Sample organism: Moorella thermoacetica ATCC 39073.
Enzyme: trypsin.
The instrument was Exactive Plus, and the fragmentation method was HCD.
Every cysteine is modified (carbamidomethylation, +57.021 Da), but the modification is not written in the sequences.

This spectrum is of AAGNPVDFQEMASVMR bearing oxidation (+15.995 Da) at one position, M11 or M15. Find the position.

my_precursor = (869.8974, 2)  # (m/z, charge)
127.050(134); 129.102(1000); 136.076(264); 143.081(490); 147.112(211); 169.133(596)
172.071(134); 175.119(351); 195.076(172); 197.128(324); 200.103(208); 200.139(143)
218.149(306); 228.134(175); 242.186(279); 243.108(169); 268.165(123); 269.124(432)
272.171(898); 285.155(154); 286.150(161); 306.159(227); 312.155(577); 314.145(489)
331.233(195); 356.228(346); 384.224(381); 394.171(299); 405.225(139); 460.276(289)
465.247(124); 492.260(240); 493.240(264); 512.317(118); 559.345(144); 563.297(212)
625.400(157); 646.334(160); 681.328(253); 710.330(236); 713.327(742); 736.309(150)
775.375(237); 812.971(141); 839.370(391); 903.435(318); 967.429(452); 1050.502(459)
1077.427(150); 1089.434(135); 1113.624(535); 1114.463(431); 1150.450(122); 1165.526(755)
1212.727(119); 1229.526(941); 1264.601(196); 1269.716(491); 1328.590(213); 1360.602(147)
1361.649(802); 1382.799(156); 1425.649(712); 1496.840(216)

Site: M11. Peptide: AAGNPVDFQEM(+15.99)ASVMR. y2 at 306.159, y3 at 405.225 and y5 at 563.297 can be explained by M11 but not by M15.

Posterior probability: 99%
Fragment annotation: 143.081 [b2]; 175.119 [y1]; 200.103 [b3]; 243.108 [internal AGN]; 269.124 [internal GNP]; 286.150 [a4]; 306.159 [y2]; 312.155 [internal PVD]; 314.145 [b4]; 394.171 [b5-NH3]; 405.225 [y3]; 492.260 [y4]; 493.240 [b6-NH3]; 563.297 [y5]; 646.334 [y6-CH4SO]; 681.328 [y12-CH4SO²⁺]; 710.330 [y6]; 713.327 [y12²⁺]; 775.375 [y7-CH4SO]; 839.370 [y7]; 903.435 [y8-CH4SO]; 967.429 [y8]; 1050.502 [y9-CH4SO]; 1165.526 [y10-CH4SO]; 1229.526 [y10]; 1264.601 [y11-CH4SO]; 1328.590 [y11]; 1361.649 [y12-CH4SO]; 1425.649 [y12]